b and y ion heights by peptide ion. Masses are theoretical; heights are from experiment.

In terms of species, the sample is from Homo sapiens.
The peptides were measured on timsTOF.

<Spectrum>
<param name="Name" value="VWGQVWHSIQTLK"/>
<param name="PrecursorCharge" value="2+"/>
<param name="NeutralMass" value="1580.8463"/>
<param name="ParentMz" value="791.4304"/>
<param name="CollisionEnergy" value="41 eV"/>
<peaks>
  <pt Mz="260.197" intensity="52.7" assignment="y2"/>
  <pt Mz="286.155" intensity="100.0" assignment="b2"/>
  <pt Mz="343.176" intensity="47.3" assignment="b3"/>
  <pt Mz="361.245" intensity="56.0" assignment="y3"/>
  <pt Mz="471.235" intensity="50.5" assignment="b4"/>
  <pt Mz="489.303" intensity="27.7" assignment="y4"/>
  <pt Mz="570.303" intensity="26.1" assignment="b5"/>
  <pt Mz="602.387" intensity="42.4" assignment="y5"/>
  <pt Mz="689.419" intensity="62.5" assignment="y6"/>
  <pt Mz="756.383" intensity="38.0" assignment="b6"/>
  <pt Mz="826.478" intensity="29.3" assignment="y7"/>
  <pt Mz="893.442" intensity="39.1" assignment="b7"/>
  <pt Mz="980.474" intensity="25.5" assignment="b8"/>
  <pt Mz="1012.557" intensity="75.0" assignment="y8"/>
  <pt Mz="1093.558" intensity="42.4" assignment="b9"/>
  <pt Mz="1111.626" intensity="56.5" assignment="y9"/>
  <pt Mz="1221.616" intensity="31.5" assignment="b10"/>
  <pt Mz="1239.684" intensity="26.1" assignment="y10"/>
  <pt Mz="1296.706" intensity="64.7" assignment="y11"/>
  <pt Mz="1322.664" intensity="21.2" assignment="b11"/>
  <pt Mz="1435.748" intensity="37.0" assignment="b12"/>
</peaks>
</Spectrum>

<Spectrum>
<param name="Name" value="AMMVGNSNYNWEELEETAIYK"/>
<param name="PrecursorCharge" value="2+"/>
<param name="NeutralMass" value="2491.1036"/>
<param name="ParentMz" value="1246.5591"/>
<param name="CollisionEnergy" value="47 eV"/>
<peaks>
  <pt Mz="334.125" intensity="62.6" assignment="b3"/>
  <pt Mz="490.215" intensity="100.0" assignment="b5"/>
  <pt Mz="494.297" intensity="83.5" assignment="y4"/>
  <pt Mz="604.258" intensity="53.9" assignment="b6"/>
  <pt Mz="1224.599" intensity="37.4" assignment="y10"/>
</peaks>
</Spectrum>

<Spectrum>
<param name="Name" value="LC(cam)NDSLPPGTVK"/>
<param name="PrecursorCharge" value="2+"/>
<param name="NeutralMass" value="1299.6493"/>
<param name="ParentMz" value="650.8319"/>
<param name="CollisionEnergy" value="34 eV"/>
<peaks>
  <pt Mz="274.122" intensity="77.4" assignment="b2"/>
  <pt Mz="347.229" intensity="52.2" assignment="y3"/>
  <pt Mz="404.250" intensity="83.5" assignment="y4"/>
  <pt Mz="501.303" intensity="60.9" assignment="y5"/>
  <pt Mz="598.356" intensity="100.0" assignment="y6"/>
  <pt Mz="703.308" intensity="56.5" assignment="b6"/>
  <pt Mz="800.361" intensity="73.0" assignment="b7"/>
  <pt Mz="913.499" intensity="59.1" assignment="y9"/>
  <pt Mz="1027.542" intensity="32.2" assignment="y10"/>
</peaks>
</Spectrum>

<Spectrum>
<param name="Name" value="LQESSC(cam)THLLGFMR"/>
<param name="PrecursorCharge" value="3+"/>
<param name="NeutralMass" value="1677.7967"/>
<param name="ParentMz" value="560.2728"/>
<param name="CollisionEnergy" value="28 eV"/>
<peaks>
  <pt Mz="242.150" intensity="44.5" assignment="b2"/>
  <pt Mz="371.193" intensity="69.7" assignment="b3"/>
  <pt Mz="437.242" intensity="69.7" assignment="y7^2"/>
  <pt Mz="510.249" intensity="63.0" assignment="y4"/>
  <pt Mz="611.297" intensity="84.0" assignment="y10^2"/>
  <pt Mz="623.333" intensity="35.3" assignment="y5"/>
  <pt Mz="654.813" intensity="100.0" assignment="y11^2"/>
  <pt Mz="705.287" intensity="24.4" assignment="b6"/>
  <pt Mz="719.334" intensity="87.4" assignment="y12^2"/>
  <pt Mz="736.417" intensity="76.5" assignment="y6"/>
  <pt Mz="783.364" intensity="73.1" assignment="y13^2"/>
  <pt Mz="873.476" intensity="56.3" assignment="y7"/>
  <pt Mz="974.524" intensity="56.3" assignment="y8"/>
  <pt Mz="1221.587" intensity="63.0" assignment="y10"/>
</peaks>
</Spectrum>

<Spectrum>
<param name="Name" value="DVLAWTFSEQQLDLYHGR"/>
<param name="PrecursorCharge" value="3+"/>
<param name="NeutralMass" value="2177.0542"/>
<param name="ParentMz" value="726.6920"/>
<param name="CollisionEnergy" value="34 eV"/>
<peaks>
  <pt Mz="215.103" intensity="48.4" assignment="b2"/>
  <pt Mz="232.140" intensity="46.0" assignment="y2"/>
  <pt Mz="328.187" intensity="64.6" assignment="b3"/>
  <pt Mz="369.199" intensity="96.3" assignment="y3"/>
  <pt Mz="399.224" intensity="23.6" assignment="b4"/>
  <pt Mz="532.263" intensity="42.8" assignment="y4"/>
  <pt Mz="585.303" intensity="78.9" assignment="b5"/>
  <pt Mz="629.812" intensity="40.4" assignment="y10^2"/>
  <pt Mz="645.347" intensity="68.9" assignment="y5"/>
  <pt Mz="673.328" intensity="68.9" assignment="y11^2"/>
  <pt Mz="686.351" intensity="41.6" assignment="b6"/>
  <pt Mz="746.863" intensity="100.0" assignment="y12^2"/>
  <pt Mz="760.374" intensity="47.8" assignment="y6"/>
  <pt Mz="797.386" intensity="95.0" assignment="y13^2"/>
  <pt Mz="873.458" intensity="39.1" assignment="y7"/>
  <pt Mz="890.426" intensity="50.9" assignment="y14^2"/>
  <pt Mz="920.451" intensity="44.7" assignment="b8"/>
  <pt Mz="925.945" intensity="47.8" assignment="y15^2"/>
  <pt Mz="973.968" intensity="48.4" assignment="b16^2"/>
  <pt Mz="982.487" intensity="50.3" assignment="y16^2"/>
  <pt Mz="1001.516" intensity="54.1" assignment="y8"/>
  <pt Mz="1002.479" intensity="52.2" assignment="b17^2"/>
  <pt Mz="1049.494" intensity="30.4" assignment="b9"/>
  <pt Mz="1129.575" intensity="30.4" assignment="y9"/>
  <pt Mz="1258.617" intensity="28.6" assignment="y10"/>
  <pt Mz="1305.611" intensity="18.6" assignment="b11"/>
  <pt Mz="1345.650" intensity="40.4" assignment="y11"/>
  <pt Mz="1492.718" intensity="44.7" assignment="y12"/>
</peaks>
</Spectrum>

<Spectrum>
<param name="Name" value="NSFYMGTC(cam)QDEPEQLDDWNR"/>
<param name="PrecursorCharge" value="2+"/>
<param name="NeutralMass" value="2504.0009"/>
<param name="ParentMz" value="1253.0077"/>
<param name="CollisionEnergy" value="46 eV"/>
<peaks>
  <pt Mz="289.162" intensity="100.0" assignment="y2"/>
  <pt Mz="349.151" intensity="60.3" assignment="b3"/>
  <pt Mz="475.241" intensity="62.6" assignment="y3"/>
  <pt Mz="512.214" intensity="74.0" assignment="b4"/>
  <pt Mz="590.268" intensity="43.5" assignment="y4"/>
  <pt Mz="643.254" intensity="77.1" assignment="b5"/>
  <pt Mz="705.295" intensity="35.1" assignment="y5"/>
  <pt Mz="801.324" intensity="68.7" assignment="b7"/>
  <pt Mz="818.379" intensity="71.0" assignment="y6"/>
  <pt Mz="946.438" intensity="38.2" assignment="y7"/>
  <pt Mz="1075.480" intensity="19.1" assignment="y8"/>
  <pt Mz="1172.533" intensity="35.1" assignment="y9"/>
  <pt Mz="1301.576" intensity="69.5" assignment="y10"/>
  <pt Mz="1333.482" intensity="25.2" assignment="b11"/>
  <pt Mz="1416.603" intensity="42.7" assignment="y11"/>
  <pt Mz="1544.661" intensity="54.2" assignment="y12"/>
</peaks>
</Spectrum>

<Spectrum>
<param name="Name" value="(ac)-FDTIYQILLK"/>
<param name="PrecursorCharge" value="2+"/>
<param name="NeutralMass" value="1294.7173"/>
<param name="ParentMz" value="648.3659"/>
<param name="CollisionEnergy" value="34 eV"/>
<peaks>
  <pt Mz="260.197" intensity="67.4" assignment="y2"/>
  <pt Mz="305.113" intensity="42.1" assignment="b2"/>
  <pt Mz="373.281" intensity="34.8" assignment="y3"/>
  <pt Mz="406.161" intensity="74.2" assignment="b3"/>
  <pt Mz="486.365" intensity="60.1" assignment="y4"/>
  <pt Mz="519.245" intensity="36.5" assignment="b4"/>
  <pt Mz="614.424" intensity="48.3" assignment="y5"/>
  <pt Mz="682.308" intensity="100.0" assignment="b5"/>
  <pt Mz="777.487" intensity="60.1" assignment="y6"/>
  <pt Mz="810.367" intensity="28.7" assignment="b6"/>
  <pt Mz="890.571" intensity="56.7" assignment="y7"/>
  <pt Mz="923.451" intensity="25.3" assignment="b7"/>
  <pt Mz="991.619" intensity="53.4" assignment="y8"/>
  <pt Mz="1106.646" intensity="40.5" assignment="y9"/>
</peaks>
</Spectrum>

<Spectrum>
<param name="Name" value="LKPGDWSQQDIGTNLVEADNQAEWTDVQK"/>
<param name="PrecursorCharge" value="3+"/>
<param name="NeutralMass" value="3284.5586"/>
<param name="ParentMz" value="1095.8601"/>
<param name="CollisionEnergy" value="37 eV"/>
<peaks>
  <pt Mz="242.186" intensity="40.6" assignment="b2"/>
  <pt Mz="489.267" intensity="42.1" assignment="y4"/>
  <pt Mz="511.287" intensity="41.4" assignment="b5"/>
  <pt Mz="609.791" intensity="74.4" assignment="y10^2"/>
  <pt Mz="776.394" intensity="51.1" assignment="y6"/>
  <pt Mz="827.415" intensity="72.2" assignment="b15^2"/>
  <pt Mz="905.436" intensity="20.3" assignment="y7"/>
  <pt Mz="941.471" intensity="60.9" assignment="b17^2"/>
  <pt Mz="976.473" intensity="46.6" assignment="y8"/>
  <pt Mz="1034.503" intensity="75.2" assignment="b19^2"/>
  <pt Mz="1104.532" intensity="59.4" assignment="y9"/>
  <pt Mz="1123.532" intensity="100.0" assignment="y20^2"/>
  <pt Mz="1533.682" intensity="33.8" assignment="y13"/>
</peaks>
</Spectrum>